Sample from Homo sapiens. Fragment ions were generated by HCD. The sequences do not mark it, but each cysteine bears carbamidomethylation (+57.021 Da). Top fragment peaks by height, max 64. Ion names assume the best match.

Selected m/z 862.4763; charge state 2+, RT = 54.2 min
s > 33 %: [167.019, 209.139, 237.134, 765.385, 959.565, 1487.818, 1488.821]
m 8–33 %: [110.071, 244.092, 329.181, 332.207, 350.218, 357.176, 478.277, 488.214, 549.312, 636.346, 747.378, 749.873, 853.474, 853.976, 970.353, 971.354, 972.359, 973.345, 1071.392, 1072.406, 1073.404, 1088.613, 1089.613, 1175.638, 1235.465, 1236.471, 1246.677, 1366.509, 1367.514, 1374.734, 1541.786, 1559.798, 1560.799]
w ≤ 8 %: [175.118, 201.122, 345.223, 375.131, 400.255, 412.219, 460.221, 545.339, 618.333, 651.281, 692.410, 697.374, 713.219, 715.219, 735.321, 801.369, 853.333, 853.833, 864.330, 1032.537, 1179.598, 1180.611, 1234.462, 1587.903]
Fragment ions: 175.118: y1+ | 345.223: y3+ | 545.339: y5+ | 692.410: y6+ | 959.565: y9+ | 1088.613: y10+ | 1175.638: y11+ | 1246.677: y12+ | 1374.734: y13+ | 1487.818: y14+ | 237.134: b2+ | 350.218: b3+ | 478.277: b4+ | 549.312: b5+ | 636.346: b6+ | 765.385: b7+ | 1032.537: b10+ | 332.207: b3-H2O+ | 618.333: b6-H2O+ | 747.378: b7-H2O+ | 209.139: a2+ | 853.474: parent-H2O++ | 201.122: internal SL | 110.071: immonium H | 1089.613: y10+ isotope | 1488.821: y14+ isotope
Top hit: HVLQASEPGLFSLGLR
Certainty: very strong, 99%
Could also be: none in contention
PTMs: none
Monoisotopic mass: 1722.9417 Da
Intensity explained: 59%
Backbone bonds with an ion: 10 of 15